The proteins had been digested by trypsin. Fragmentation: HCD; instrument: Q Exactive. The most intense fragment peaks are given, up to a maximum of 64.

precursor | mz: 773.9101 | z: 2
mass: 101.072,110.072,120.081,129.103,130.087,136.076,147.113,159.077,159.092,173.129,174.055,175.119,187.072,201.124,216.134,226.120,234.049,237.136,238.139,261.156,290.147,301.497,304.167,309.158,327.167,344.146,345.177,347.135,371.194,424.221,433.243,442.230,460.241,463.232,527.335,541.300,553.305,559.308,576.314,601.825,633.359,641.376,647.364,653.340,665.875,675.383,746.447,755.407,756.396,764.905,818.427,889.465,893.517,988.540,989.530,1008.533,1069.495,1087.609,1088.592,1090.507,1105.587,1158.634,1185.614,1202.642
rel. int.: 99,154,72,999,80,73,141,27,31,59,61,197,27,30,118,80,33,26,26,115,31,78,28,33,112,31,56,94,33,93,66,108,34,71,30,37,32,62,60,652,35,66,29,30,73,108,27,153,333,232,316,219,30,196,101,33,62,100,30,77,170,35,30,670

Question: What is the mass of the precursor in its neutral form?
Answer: A neutral mass of 1545.806 Da follows from (m/z − 1.00728) × 2.

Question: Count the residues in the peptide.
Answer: Its length is 14 residues.

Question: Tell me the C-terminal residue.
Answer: K = lysine.

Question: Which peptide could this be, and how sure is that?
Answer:
  ESKPPDFLSITANK - very strong

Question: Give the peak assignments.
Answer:
147.11,y_1
261.16,y_2
433.24,y_4
633.36,y_6
746.45,y_7
893.52,y_8
1008.53,y_9
1105.59,y_10
553.31,y_10^2
1202.64,y_11
601.83,y_11^2
665.88,y_12^2
345.18,b_3
442.23,b_4
129.10,y_1-H2O
130.09,y_1-NH3
1185.61,y_11-NH3
327.17,b_3-H2O
424.22,b_4-H2O
764.91,precursor-H2O^2
120.08,imm F

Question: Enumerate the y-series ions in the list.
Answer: y1, y2, y4, y6, y7, y8, y9, y10, y11 and y12.

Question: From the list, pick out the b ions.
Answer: b3 and b4.

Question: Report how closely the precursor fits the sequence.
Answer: The calculated m/z comes out at 773.9092, for an error of +1.1 ppm.